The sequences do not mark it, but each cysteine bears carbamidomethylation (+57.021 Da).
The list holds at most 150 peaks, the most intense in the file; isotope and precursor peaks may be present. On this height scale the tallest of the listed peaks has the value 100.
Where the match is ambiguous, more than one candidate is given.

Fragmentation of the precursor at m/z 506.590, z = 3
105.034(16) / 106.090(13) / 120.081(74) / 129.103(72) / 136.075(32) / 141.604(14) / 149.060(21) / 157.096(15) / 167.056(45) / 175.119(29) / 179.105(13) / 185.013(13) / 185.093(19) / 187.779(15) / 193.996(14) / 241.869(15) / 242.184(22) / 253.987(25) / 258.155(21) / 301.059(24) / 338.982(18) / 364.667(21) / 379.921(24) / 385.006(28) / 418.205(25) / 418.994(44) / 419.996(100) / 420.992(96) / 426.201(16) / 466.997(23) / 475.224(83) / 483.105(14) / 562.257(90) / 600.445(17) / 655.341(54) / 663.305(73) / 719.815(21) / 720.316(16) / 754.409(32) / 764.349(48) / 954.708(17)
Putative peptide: KISPGDGVTTSGAGDR
Certainty: 99%
PTMs: none
Chemical formula: C61H104N20O25
Calculated mass: 1516.7481 Da
Order not shown by the fragments: K1-I2, S3-G7, A13-D15
Fragment matches: y1 = 175.12 | b2 = 242.18 | y4 = 418.21 | int(PGDGV) = 426.20 | y5 = 475.22 | y6 = 562.26 | b7 = 655.34 | y7 = 663.31 | b8 = 754.41 | y8 = 764.35

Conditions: The sample analysed here came from Arabidopsis thaliana. SDS-PAGE band excised, reduced (DTT), alkylated (iodoacetamide), in-gel trypsin digest; nanoLC C18 (Easy-nLC 1000) coupled to Q Exactive Plus, positive mode, DDA top10 HCD. The proteins had been digested by trypsin.